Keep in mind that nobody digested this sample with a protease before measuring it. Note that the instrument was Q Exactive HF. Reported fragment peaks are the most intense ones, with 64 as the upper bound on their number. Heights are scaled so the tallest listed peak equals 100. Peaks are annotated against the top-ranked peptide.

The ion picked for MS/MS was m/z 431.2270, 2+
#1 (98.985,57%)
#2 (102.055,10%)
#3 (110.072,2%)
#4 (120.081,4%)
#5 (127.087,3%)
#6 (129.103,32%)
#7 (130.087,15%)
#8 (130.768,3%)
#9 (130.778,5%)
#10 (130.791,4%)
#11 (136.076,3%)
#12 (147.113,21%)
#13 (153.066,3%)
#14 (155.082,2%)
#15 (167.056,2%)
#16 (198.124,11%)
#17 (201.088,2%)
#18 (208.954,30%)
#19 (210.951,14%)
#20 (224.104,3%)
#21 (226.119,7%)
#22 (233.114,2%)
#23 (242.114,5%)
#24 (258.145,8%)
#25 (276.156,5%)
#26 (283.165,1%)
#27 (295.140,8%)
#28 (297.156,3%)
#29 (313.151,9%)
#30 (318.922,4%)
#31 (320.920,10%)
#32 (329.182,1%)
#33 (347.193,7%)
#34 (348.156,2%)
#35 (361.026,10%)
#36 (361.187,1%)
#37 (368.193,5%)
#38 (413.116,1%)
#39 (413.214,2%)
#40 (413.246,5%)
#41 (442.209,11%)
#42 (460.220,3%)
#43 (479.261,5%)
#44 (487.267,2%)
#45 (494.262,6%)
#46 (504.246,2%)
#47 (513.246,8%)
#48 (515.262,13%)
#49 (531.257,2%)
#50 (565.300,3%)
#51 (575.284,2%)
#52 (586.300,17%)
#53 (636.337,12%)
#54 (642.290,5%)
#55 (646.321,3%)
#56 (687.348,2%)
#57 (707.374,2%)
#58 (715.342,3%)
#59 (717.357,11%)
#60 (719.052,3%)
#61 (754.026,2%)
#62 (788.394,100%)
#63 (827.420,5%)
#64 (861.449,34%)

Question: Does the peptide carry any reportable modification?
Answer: Nope.

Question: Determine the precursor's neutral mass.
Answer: Multiplying (m/z − 1.00728) by 2 gives a neutral mass of 860.439 Da.

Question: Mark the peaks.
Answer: 276.156 = y3+, 347.193 = y4+, 494.262 = y5+, 565.300 = y6+, 636.337 = y7+, 707.374 = y8+, 155.082 = b2+, 226.119 = b3+, 297.156 = b4+, 368.193 = b5+, 515.262 = b6+, 586.300 = b7+, 258.145 = y3-H2O+, 329.182 = y4-H2O+, 127.087 = a2+, 198.124 = a3+, 487.267 = a6+, 861.449 = precursor+, 120.081 = imm F

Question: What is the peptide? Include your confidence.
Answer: GPAAAFAGTV
Match probability: 0.99

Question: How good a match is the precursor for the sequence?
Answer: Calculated m/z: 431.2269; error: +0.3 ppm.

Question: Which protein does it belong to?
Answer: Zinc finger X-linked protein ZXDA (ZXDA, P98168), residues 156 to 165; the same sequence is also encoded elsewhere (other genes: 1).